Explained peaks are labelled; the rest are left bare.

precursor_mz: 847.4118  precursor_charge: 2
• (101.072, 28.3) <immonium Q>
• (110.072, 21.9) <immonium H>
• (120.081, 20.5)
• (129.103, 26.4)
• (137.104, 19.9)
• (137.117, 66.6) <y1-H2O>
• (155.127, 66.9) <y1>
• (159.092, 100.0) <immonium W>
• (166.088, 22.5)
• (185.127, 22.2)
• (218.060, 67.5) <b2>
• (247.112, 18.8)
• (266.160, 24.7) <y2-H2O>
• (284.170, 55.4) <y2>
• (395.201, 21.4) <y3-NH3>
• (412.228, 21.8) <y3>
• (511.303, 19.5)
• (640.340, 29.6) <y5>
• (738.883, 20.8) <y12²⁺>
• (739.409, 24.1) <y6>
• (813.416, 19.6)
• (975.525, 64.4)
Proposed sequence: GC(+57.02)WDSIHVVEVQEK(+8.01)
Confidence: 99%
PTMs: carbamidomethylation on C2 and a heavy SILAC label on K14
Molecular formula: C67[13C]6H112N18[15N]2O24S
Calculated monoisotopic mass: 1692.8021 Da
Error: +4.1 ppm
Share of listed intensity explained: 70%
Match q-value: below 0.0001
Protein match: F-actin-capping protein subunit beta (CAPZB, P47756)
Residues: 146-159
Precursor neutral mass: 1692.809 Da
Order taken from the database: G1-C2, W3-V8, E10-V11

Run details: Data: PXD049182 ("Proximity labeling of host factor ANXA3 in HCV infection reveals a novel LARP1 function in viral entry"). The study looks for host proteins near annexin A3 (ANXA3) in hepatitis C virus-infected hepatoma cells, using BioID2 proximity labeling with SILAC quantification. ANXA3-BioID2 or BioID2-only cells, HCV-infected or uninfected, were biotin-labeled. Peptides were produced with trypsin as the protease. Spectra were acquired by HCD fragmentation; the instrument was Q Exactive.